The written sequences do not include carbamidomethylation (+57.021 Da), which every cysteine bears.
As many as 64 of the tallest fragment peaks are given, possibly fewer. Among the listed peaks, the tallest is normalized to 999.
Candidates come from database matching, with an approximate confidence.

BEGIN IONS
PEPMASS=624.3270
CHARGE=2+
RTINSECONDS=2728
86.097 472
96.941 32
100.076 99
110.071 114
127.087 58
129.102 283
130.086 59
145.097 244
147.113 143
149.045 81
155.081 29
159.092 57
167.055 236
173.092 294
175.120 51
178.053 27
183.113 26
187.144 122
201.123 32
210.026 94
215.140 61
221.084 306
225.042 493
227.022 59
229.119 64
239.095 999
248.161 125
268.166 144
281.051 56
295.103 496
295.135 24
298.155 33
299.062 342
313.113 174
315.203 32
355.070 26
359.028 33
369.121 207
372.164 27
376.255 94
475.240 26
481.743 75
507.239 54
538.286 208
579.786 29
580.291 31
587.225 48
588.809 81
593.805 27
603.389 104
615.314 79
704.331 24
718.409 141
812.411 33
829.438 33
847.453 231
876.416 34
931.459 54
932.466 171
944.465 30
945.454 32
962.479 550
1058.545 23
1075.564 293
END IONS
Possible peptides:
1) ATLDEDNLKTK | 99%
Modifications: none; Molecular formula: C52H90N14O21; Precursor mass error: -0.8 ppm; Intensity explained: 44%; Bond coverage: 8 of 10; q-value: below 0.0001
Annotation:
- 86.097: imm. L/I
- 129.102: y1-18
- 130.086: y1-17
- 145.097: a2
- 147.113: y1
- 155.081: b2-18
- 173.092: b2
- 187.144: internal-TL-28
- 201.123: internal-LD-28
- 215.140: internal-TL
- 229.119: internal-LD
- 248.161: y2
- 268.166: b3-18
- 376.255: y3
- 481.743: y8(2+)
- 538.286: y9(2+)
- 580.291: y10-17(2+)
- 588.809: y10(2+)
- 718.409: y6
- 829.438: y7-18
- 847.453: y7
- 944.465: y8-18
- 945.454: y8-17
- 962.479: y8
- 1058.545: y9-17
- 1075.564: y9

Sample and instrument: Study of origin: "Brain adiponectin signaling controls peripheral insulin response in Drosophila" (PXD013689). The material is from Drosophila melanogaster. Sample conditions: material: whole larvae lysate; extract: anti-Myc immunoprecipitation. Protease used: trypsin. Instrument of acquisition: Q Exactive.